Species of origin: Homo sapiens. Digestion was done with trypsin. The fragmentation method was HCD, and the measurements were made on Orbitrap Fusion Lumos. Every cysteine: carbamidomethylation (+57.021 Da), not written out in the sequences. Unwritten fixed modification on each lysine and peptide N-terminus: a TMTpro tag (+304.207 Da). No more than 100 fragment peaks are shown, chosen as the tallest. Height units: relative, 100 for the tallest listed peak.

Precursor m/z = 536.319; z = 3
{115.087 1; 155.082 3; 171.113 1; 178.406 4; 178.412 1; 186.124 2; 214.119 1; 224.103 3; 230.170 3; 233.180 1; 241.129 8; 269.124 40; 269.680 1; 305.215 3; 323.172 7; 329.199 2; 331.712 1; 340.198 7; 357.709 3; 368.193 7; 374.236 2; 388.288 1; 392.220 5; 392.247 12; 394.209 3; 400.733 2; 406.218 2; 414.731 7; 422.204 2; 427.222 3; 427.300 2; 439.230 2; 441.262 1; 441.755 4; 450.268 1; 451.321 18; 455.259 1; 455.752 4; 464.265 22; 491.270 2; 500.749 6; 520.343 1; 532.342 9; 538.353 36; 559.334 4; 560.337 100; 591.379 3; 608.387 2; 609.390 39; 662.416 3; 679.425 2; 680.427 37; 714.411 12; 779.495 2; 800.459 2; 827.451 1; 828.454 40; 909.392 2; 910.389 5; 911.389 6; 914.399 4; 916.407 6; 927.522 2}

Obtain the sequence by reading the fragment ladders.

The neutral mass of the precursor (m/z 536.319, 3+) is 1605.935 Da.

We read the y series from the C-terminus, starting from water plus a proton (19.018):
y1 451.321: +432.303 = K(+304.21)
y2 538.353: +87.032 = S
y3 609.390: +71.037 = A
y4 680.427: +71.037 = A
y5 779.495: +99.068 = V
MH+ exceeds the last y ion by 827.45, corresponding to a gap, left open

b series, N-terminal residue first, counted from a proton (1.007):
b1 392.247: +391.240 = S with the terminal +304.21
b3 560.337: +168.090 = perhaps A + P (order unknown)
b5 714.411: +154.074 = perhaps G + P (order unknown)
b6 828.454: +114.043 = N
b7 927.522: +99.068 = V

Together the steps give S<gap 168.090><gap 154.074>NVAASK, with each open stretch written as its mass.

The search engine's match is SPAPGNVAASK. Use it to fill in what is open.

Gap 168.090 -> PA (168.090)
Gap 154.074 -> PG (154.074)
Whole peptide: calculated 1605.934 Da, measured 1605.935.

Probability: 99%
Explained peaks:
451.321  y1 +K
538.353  y2 +S
269.680  y2 2+
609.390  y3 +A
680.427  y4 +A
779.495  y5 +V
392.247  b1 +S
560.337  b3 +PA
714.411  b5 +PG
828.454  b6 +N
927.522  b7 +V
520.343  y2-H2O
591.379  y3-H2O
662.416  y4-H2O
331.712  y4-H2O 2+
532.342  a3
800.459  a6
155.082  int PG
171.113  int VA
186.124  int NV-CO
214.119  int NV
269.124  int PGN
323.172  int PAPG
368.193  int PGNV
439.230  int PGNVA
305.215  cleaved tag